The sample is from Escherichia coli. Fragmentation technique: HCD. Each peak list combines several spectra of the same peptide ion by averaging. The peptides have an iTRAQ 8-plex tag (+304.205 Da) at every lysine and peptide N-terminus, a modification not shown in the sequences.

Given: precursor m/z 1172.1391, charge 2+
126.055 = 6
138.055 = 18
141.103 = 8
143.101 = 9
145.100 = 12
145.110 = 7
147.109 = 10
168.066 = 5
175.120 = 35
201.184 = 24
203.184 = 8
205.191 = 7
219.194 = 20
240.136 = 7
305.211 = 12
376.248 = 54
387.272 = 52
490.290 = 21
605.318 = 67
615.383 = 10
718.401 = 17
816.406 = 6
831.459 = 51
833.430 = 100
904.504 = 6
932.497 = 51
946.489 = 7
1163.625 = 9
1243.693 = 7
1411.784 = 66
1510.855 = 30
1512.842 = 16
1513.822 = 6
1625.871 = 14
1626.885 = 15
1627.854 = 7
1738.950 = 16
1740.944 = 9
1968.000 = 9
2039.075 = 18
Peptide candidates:
1) ANDIDVPAALIDSEIDVLR, almost certain
Backbone bonds with an ion: 12 of 18 | Stretches of unproven order: P7-A8, A9-I11, S13-E14, I15-D16, V17-L18
Fragment annotation:
- 833.430: b5
- 605.318: b3
- 1411.784: y13
- 376.248: b1
- 387.272: y3
- 932.497: b6
- 831.459: y7
- 175.120: y1
- 1510.855: y14
- 490.290: b2
- 2039.075: b17-17
- 718.401: b4
- 1512.842: b12
- 1738.950: y16
- 1626.885: y15 iso1
- 1625.871: y15
- 305.211: tag ion
- 615.383: y5
- 1163.625: parent-17^2
- 1968.000: y18
- 946.489: y8
- 1243.693: y11
- 240.136: internal PAA
- 1513.822: b12 iso1
- 904.504: a6
- 816.406: b5-17